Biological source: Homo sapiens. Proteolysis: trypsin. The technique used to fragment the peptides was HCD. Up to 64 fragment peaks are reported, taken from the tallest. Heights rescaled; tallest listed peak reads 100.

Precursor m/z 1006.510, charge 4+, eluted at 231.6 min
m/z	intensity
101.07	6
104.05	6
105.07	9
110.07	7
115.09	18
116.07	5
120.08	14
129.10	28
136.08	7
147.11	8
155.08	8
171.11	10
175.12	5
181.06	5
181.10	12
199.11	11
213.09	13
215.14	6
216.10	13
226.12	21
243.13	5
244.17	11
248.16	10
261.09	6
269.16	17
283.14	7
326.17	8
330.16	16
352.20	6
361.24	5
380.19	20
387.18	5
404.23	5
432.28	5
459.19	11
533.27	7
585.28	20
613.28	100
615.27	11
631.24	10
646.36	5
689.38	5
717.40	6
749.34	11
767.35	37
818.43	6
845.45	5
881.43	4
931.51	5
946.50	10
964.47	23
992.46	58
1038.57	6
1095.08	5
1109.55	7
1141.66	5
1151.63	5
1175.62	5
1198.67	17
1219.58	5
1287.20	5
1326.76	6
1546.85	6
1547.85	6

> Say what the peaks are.
| m/z | ion |
|---|---|
| 147.11 | y1 |
| 248.16 | y2 |
| 361.24 | y3 |
| 432.28 | y4 |
| 689.38 | y6 |
| 818.43 | y7 |
| 931.51 | y8 |
| 1141.66 | y10 |
| 1198.67 | y11 |
| 1326.76 | y12 |
| 1546.85 | y14 |
| 1095.08 | y20^2 |
| 1151.63 | y21^2 |
| 1287.20 | y24^2 |
| 330.16 | b2 |
| 387.18 | b3 |
| 613.28 | b5 |
| 767.35 | b7 |
| 992.46 | b9 |
| 129.10 | y1-18 |
| 116.07 | y2-17^2 |
| 749.34 | b7-18 |
| 585.28 | a5 |
| 964.47 | a9 |
| 155.08 | int. GP |
| 171.11 | int. LG |
| 181.10 | int. PT-18 |
| 199.11 | int. PT |
| 215.14 | int. TL |
| 226.12 | int. PQ |
| 243.13 | int. LE |
| 261.09 | int. ME |
| 283.14 | int. GPQ |
| 380.19 | int. PGPQ |
| 459.19 | int. PTME |
| 631.24 | int. PTMEGD |
| 101.07 | imm. Q |
| 104.05 | imm. M |
| 136.08 | imm. Y |
| 1547.85 | y14 iso1 |

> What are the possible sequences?
[+42.0106]-MRGPEPGPQPTMEGDVLDTLEALGYKGPLLEEQALTK
Reliability: 99%

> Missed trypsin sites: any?
2 found, after R2 and K26.